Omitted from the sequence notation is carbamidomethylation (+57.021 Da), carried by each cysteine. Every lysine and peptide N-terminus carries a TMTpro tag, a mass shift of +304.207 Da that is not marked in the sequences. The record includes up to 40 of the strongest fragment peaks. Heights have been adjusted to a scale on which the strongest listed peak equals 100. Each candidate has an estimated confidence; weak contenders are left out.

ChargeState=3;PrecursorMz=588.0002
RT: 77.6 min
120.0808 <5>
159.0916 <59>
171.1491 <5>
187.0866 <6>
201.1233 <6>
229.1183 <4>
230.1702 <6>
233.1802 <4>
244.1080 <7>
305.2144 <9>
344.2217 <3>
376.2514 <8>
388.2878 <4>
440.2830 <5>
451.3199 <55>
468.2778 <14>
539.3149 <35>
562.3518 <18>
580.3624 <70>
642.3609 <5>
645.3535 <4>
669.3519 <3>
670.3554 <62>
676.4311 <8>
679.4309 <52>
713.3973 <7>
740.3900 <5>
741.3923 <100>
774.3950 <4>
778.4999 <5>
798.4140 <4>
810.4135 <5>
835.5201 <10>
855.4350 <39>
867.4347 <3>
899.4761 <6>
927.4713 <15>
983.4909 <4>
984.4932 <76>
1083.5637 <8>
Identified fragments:
  451.3199 y1 +K
  580.3624 y2 +E
  679.4309 y3 +V
  778.4999 y4 +V
  835.5201 y5 +G
  468.2778 b1 +Y
  539.3149 b2 +A
  670.3554 b3 +M
  741.3923 b4 +A
  927.4713 b5 +W
  984.4932 b6 +G
  1083.5637 b7 +V
  562.3518 y2-H2O
  440.2830 a1
  642.3609 a3
  713.3973 a4
  899.4761 a5
  201.1233 int(VE-CO)
  229.1183 int(VE)
  244.1080 int(WG)
  159.0916 W immonium
  305.2144 cleaved tag
Putative peptide: YAMAWGVVEK (99%)
Chemical formula: C70[13C]14H130N14[15N]4O20S
Precursor mass error: +0.4 ppm
Intensity explained: 84%
Bonds covered: 9 of 9
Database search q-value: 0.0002

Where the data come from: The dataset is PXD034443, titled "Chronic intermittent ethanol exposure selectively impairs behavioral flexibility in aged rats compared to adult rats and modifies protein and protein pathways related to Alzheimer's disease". Source organism: Rattus norvegicus. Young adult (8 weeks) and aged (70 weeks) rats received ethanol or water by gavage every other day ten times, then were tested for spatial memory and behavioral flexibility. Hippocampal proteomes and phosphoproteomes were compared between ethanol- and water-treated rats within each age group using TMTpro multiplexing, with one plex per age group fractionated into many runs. Proteins were digested with trypsin. Tandem mass spectra were obtained on Q Exactive HF.